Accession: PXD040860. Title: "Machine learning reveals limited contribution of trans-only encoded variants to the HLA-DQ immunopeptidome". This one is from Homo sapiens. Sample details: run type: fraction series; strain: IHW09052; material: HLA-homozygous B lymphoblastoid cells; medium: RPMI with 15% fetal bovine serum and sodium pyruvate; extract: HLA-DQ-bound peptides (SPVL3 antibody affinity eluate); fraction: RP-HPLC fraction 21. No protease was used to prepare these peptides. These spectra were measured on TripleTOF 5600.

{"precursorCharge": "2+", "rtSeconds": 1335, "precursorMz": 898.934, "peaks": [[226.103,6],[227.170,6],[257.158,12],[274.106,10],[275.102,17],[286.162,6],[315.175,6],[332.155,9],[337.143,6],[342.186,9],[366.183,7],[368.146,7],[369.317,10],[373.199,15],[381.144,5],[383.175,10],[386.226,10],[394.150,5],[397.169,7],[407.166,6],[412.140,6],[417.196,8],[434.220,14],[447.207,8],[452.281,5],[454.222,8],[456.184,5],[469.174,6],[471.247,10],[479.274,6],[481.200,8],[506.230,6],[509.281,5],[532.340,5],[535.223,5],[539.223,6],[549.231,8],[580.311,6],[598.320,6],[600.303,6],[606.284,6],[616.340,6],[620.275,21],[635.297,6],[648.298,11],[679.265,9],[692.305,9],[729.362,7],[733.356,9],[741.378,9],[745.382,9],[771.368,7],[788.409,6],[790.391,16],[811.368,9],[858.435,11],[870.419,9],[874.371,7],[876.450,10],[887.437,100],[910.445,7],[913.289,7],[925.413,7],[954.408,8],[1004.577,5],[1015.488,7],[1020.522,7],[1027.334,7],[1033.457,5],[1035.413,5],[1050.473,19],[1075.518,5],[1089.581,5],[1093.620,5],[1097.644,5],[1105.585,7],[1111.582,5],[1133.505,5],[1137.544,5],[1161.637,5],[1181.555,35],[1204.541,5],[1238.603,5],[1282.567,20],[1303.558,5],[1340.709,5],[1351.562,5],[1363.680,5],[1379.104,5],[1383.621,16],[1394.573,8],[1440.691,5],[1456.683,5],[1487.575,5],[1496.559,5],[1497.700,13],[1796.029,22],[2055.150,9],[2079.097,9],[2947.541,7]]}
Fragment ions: [(434.220, "y3 +RMQ"), (620.275, "y5 +AD"), (733.356, "y6 +I"), (790.391, "y7 +G"), (887.437, "y8 +P"), (1181.555, "y10 +MY"), (1282.567, "y11 +T"), (1383.621, "y12 +T"), (1497.700, "y14 +GG"), (616.340, "b7"), (910.445, "b9 +MY"), (1363.680, "b14"), (417.196, "y3-NH3"), (870.419, "y8-NH3"), (1033.457, "y9-NH3"), (598.320, "b7-H2O"), (729.362, "b8-H2O")]
Peptide call: VLSGGTTMYPGIADRMQ - firm
Mods: none; Formula: C76H125N21O25S2; Intensity explained: 33%; Bonds covered: 9 of 16